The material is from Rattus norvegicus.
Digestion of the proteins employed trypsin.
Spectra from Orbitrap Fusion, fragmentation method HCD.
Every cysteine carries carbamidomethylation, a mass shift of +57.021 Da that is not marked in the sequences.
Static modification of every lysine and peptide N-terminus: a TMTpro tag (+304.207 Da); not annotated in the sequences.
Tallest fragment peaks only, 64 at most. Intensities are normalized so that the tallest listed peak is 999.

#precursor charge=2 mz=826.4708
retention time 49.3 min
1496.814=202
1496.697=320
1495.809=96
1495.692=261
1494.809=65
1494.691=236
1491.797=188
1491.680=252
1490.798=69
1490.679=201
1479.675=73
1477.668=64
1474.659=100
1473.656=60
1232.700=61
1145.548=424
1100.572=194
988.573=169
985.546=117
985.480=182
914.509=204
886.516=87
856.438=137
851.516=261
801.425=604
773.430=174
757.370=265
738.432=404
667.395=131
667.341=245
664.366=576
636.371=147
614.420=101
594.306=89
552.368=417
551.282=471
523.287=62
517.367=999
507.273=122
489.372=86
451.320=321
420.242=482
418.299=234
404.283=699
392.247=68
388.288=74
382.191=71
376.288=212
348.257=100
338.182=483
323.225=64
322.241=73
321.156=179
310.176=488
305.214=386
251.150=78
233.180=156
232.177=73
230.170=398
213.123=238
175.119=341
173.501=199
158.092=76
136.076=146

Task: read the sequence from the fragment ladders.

Precursor neutral mass is 1650.927 Da (m/z 826.4708, charge state 2+).

y series, reading in from the C-terminus, initial value water plus a proton (19.018):
y1 451.320: +432.302 = K(+304.21)
y2 552.368: +101.048 = T
y3 667.395: +115.027 = D
y4 738.432: +71.037 = A
y5 851.516: +113.084 = L/I
y6 988.573: +137.057 = H
y8 1232.700: +244.127 = a gap that may be F + P, or L/I + M (this step gives no order)
Delta (MH+ - last y): 419.23 = D with the terminal +304.21

b series (read from the N-terminus; start 1.007, a proton):
b1 420.242: +419.235 = D with the terminal +304.21
b2 551.282: +131.040 = M
b3 664.366: +113.084 = L/I
b4 801.425: +137.059 = H
b5 914.509: +113.084 = L/I
b6 985.546: +71.037 = A
b7 1100.572: +115.026 = D
The whole peptide (MH+ - H2O) lies 533.35 above the last b ion, matching a gap that may be K(+304.21) + T (this step gives no order)

Peptide: DMIHIADTK | calculated mass: 1650.926 Da. The masses do not tell L from I, so that choice is not read from the ladders.

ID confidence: 99%
Identified fragments: 801.43 b4; 664.37 b3; 420.24 b1; 551.28 b2; 552.37 y2; 738.43 y4; 305.21 intact tag; 451.32 y1; 851.52 y5; 914.51 b5; 1100.57 b7; 773.43 a4; 988.57 y6; 636.37 a3; 667.40 y3; 985.55 b6; 886.52 a5; 382.19 int. MIH; 392.25 a1; 523.29 a2; 1232.70 y8